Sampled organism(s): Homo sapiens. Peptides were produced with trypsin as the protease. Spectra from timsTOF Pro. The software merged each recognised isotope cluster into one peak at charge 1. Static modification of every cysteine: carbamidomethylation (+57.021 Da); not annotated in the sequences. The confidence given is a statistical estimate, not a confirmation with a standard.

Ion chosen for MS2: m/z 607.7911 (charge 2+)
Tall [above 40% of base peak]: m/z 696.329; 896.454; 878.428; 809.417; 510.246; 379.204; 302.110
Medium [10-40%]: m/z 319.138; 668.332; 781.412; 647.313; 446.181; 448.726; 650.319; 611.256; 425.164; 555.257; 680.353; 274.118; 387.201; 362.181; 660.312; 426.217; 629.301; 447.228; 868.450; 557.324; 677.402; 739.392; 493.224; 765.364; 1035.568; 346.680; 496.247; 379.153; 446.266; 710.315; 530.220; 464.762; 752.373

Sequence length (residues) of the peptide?
The peptide is 9 residues long.

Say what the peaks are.
y2	319.138
b3	379.204
b4	510.246
b5	696.329
b6	809.417
b7	896.454
b7^2	448.726
y2-NH3	302.110
b3-NH3	362.181
b4-NH3	493.224
b7-H2O	878.428
a5	668.332
a7	868.450
internal SW	274.118
internal WLS	387.201

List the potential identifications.
LHQMWLSWN (0.98)